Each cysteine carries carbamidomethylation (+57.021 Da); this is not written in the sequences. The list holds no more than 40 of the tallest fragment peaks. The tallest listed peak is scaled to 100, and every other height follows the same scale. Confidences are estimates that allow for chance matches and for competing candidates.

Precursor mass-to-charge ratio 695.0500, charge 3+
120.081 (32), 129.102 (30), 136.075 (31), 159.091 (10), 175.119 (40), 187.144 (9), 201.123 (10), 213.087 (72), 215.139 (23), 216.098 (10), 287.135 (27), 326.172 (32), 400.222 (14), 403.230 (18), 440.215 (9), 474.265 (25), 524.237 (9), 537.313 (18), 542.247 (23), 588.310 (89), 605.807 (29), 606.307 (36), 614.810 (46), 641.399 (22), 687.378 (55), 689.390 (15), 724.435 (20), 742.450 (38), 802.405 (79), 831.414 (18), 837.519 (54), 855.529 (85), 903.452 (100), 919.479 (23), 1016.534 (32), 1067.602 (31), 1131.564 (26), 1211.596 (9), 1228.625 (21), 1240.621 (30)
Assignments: 175.119: y1+; 403.230: y3+; 474.265: y4+; 588.310: y5+; 687.378: y6+; 802.405: y7+; 903.452: y8+; 1016.534: y9+; 1131.564: y10+; 1228.625: y11+; 614.810: y11++; 287.135: b3+; 400.222: b4+; 641.399: b6+; 742.450: b7+; 855.529: b8+; 1067.602: b10+; 1211.596: y11-NH3+; 605.807: y11-H2O++; 724.435: b7-H2O+; 837.519: b8-H2O+; 187.144: internal-IT-CO; 213.087: internal-PD; 215.139: internal-IT; 216.098: internal-SQ; 326.172: internal-IPD; 542.247: internal-PDLTD; 606.307: y11-H2O++ iso1
Best hit: ASQLKITIPDLTDVNAIDR [very high, 99%]
Calculated monoisotopic mass: 2082.1321 Da
Intensity explained: 82%
Organism: Homo sapiens
Precursor neutral mass: 2082.128 Da
Residues whose order the peaks leave open: A1-Q3, K5-I6, I17-D18

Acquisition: The sample comes from Homo sapiens. Digestion protease: trypsin. The peptide ions were fragmented by HCD.